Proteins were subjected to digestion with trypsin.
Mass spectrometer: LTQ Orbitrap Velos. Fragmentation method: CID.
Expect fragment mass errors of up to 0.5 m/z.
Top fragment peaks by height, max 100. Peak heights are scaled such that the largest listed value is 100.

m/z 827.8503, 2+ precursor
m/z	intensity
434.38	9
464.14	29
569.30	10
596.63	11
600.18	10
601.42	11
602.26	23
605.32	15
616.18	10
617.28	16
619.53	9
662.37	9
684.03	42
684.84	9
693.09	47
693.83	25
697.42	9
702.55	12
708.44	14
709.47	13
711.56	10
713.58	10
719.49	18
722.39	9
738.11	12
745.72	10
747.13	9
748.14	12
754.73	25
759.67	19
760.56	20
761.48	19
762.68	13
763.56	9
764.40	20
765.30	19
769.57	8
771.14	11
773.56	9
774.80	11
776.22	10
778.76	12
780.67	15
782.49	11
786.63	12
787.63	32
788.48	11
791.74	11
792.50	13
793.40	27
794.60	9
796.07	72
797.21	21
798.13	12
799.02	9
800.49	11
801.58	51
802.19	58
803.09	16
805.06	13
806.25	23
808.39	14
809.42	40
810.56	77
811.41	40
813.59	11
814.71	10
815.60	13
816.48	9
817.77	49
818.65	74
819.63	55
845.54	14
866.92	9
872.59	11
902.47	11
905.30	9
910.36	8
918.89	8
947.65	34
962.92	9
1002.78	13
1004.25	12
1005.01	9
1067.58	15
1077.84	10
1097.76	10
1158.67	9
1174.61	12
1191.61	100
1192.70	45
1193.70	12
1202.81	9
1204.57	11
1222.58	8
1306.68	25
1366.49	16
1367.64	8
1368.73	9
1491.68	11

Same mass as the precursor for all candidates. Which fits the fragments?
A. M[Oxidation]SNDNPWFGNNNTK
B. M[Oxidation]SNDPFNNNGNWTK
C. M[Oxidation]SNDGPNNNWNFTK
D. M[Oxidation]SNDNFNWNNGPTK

B, that is, M[Oxidation]SNDPFNNNGNWTK.

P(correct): 0.98
Fragment matches: 434.38 [y3] | 605.32 [y5] | 719.49 [y6] | 947.65 [y8] | 1191.61 [y10] | 1306.68 [y11] | 464.14 [b4] | 708.44 [b6] | 1204.57 [b11-NH3] | 1491.68 [b13-NH3] | 818.65 [precursor-H2O++] | 1192.70 [y10 iso1]